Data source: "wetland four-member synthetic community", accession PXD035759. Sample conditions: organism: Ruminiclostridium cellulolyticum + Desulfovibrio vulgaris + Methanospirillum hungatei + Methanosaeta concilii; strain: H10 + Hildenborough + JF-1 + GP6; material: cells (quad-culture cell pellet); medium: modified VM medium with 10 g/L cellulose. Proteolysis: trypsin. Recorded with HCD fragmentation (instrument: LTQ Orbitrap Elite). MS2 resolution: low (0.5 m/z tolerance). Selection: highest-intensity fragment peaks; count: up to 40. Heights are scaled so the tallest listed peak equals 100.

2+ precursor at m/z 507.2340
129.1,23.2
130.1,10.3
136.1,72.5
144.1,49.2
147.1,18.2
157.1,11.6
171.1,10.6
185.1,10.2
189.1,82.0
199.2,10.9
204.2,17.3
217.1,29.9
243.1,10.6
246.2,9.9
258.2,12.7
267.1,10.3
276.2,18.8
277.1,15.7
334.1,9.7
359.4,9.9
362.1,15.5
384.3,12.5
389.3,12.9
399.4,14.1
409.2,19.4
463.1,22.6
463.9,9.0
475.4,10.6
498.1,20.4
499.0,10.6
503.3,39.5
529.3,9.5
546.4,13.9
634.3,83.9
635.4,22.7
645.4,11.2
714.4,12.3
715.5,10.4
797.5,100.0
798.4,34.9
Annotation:
mz,ion
129.1,y1-18
136.1,immonium Y
147.1,y1
189.1,a2
199.2,b2-18
217.1,b2
258.2,y2-18
276.2,y2
362.1,b3-18
389.3,y3
399.4,y6^2+
503.3,y4
634.3,y5
635.4,y5 M+1
797.5,y6
798.4,y6 M+1
Leading candidate: DTYMNIEK, firm
Mods: none; Calculated mass: 1012.4535 Da; Matched intensity: 64%; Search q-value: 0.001; Source protein: biotin carboxylase (Ccel_0932, B8I8R5); Position in protein: 58-65; Taxon: Ruminiclostridium cellulolyticum; Precursor neutral mass: 1012.453 Da; Stretches of unproven order: D1-T2